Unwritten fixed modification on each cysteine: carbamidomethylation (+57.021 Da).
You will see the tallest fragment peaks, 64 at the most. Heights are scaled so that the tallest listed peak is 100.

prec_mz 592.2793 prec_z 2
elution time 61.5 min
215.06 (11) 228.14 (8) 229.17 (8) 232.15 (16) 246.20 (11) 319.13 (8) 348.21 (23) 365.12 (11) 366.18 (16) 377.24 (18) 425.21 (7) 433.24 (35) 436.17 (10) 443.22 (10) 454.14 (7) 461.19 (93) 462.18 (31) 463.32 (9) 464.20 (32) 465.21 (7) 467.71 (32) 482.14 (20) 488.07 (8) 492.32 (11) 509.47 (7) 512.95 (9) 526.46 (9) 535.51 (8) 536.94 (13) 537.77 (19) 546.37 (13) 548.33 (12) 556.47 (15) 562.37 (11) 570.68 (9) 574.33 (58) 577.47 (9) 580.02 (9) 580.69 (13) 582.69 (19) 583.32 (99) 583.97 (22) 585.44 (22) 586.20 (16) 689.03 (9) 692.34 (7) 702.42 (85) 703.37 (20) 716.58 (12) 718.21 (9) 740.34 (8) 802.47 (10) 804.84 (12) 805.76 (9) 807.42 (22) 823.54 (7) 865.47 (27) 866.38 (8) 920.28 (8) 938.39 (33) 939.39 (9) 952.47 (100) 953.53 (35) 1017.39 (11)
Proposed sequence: ACSYPLDMKV [very strong, 99%]
Mods: only the fixed ones
Molecular formula: C51H82N12O16S2
Calculated mass: 1182.5413 Da
Error: +2.3 ppm
Matched intensity: 49%
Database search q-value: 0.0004
Species: Homo sapiens
Precursor neutral mass: 1182.544 Da
Ion assignments:
y2-H2O+ 228.14
b2+ 232.15
y2+ 246.20
b3+ 319.13
y3+ 377.24
y7++ 433.24
a4+ 454.14
b4-H2O+ 464.20
b4-H2O+ isotope 465.21
b4+ 482.14
y4+ 492.32
prec-H2O++ 583.32
b6+ 692.34
y6+ 702.42
y6+ isotope 703.37
b7+ 807.42
y7+ 865.47
y7+ isotope 866.38
b8-H2O+ 920.28
b8+ 938.39
b8+ isotope 939.39
y8+ 952.47
y8+ isotope 953.53

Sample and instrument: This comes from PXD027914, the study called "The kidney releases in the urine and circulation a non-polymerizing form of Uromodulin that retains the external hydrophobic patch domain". This one is from Homo sapiens. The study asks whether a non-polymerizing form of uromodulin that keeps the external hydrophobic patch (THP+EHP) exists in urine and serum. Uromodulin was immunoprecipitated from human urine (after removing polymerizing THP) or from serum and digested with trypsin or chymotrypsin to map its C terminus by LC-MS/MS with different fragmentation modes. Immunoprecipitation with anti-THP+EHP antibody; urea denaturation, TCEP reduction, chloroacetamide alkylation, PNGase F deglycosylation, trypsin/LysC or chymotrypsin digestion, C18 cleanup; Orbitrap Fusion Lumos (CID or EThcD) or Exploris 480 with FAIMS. Experimental condition: method: Orbitrap Fusion Lumos, chymotrypsin digest, CID. The digestion used chymotrypsin. Fragmentation = CID. Fragment masses are of low resolution, good to about 0.5 m/z.